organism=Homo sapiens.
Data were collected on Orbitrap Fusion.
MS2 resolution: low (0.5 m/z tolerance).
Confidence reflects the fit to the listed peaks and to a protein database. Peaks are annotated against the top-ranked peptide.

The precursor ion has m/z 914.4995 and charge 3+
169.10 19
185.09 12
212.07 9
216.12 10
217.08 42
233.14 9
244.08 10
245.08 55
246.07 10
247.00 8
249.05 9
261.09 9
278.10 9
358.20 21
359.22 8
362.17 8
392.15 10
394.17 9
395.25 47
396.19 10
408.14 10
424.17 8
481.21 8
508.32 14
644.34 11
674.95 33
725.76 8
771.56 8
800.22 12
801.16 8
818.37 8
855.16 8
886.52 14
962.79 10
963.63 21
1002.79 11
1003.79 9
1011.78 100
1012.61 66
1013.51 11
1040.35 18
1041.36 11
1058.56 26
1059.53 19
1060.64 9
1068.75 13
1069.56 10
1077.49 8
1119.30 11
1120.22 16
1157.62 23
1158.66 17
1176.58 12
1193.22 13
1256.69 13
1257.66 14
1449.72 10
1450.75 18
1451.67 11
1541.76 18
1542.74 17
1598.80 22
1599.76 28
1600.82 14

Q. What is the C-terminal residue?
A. Arginine, symbol R.

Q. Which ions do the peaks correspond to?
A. 185.09 y1 +R[Label:13C(6)15N(4)], 395.25 y3 +PI, 508.32 y4 +I, 644.34 y5 +K[Label:13C(6)15N(2)], 886.52 y7 +EL, 1058.56 y9 +GD, 1157.62 y10 +V, 1256.69 y11 +V, 1541.76 y14 +PGM, 771.56 y14(2+), 1598.80 y15 +G, 800.22 y15(2+), 1011.78 y19(2+), 674.95 y19(3+), 1068.75 y21(2+) +GG, 1119.30 y22(2+) +T, 245.08 b2 +IM, 358.20 b3 +L, 855.16 y16-H2O(2+), 217.08 a2, 1040.35 y20(2+) or b21-H2O(2+), 396.19 y3 13C, 1059.53 y9 13C, 1158.66 y10 13C, 1542.74 y14 13C

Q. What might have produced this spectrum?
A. IMLFTGGPPTQGPGMVVGDELK[Label:13C(6)15N(2)]IPIR[Label:13C(6)15N(4)] - confident, 99%